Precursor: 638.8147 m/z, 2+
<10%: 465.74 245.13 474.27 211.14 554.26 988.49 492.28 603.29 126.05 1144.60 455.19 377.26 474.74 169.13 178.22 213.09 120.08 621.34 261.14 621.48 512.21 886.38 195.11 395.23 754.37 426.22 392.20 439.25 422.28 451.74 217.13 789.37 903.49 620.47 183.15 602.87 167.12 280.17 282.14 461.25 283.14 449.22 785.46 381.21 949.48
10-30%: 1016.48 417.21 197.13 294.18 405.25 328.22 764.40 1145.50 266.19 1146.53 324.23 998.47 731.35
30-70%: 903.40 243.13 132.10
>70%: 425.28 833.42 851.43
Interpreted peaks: immonium F 120.08 | y1 132.10 | a2 217.13 | y2-H2O 243.13 | b2 245.13 | y2 261.14 | int PGQ 283.14 | b3 392.20 | b4 449.22 | int PGQGD 455.19 | b6 603.29 | b7 731.35 | b9-NH3 886.38 | b9 903.40 | a10 988.49 | b10-H2O 998.47 | b10 1016.48
Assignment: FPFGPGQGDLEL
P(correct): 0.99
PTMs: none
Calculated mass: 1275.6136 Da
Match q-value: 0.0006
Protein: Nidogen-1 (NID1, P14543)
Position in protein: 35-46
Species: Homo sapiens
Precursor neutral mass: 1275.615 Da

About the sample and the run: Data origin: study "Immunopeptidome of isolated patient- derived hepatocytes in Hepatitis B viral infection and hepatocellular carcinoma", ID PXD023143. The sample derives from Homo sapiens. Enzyme: none (no digestion step). The peptide ions were fragmented by HCD; the mass spectrometer was Orbitrap Fusion Lumos.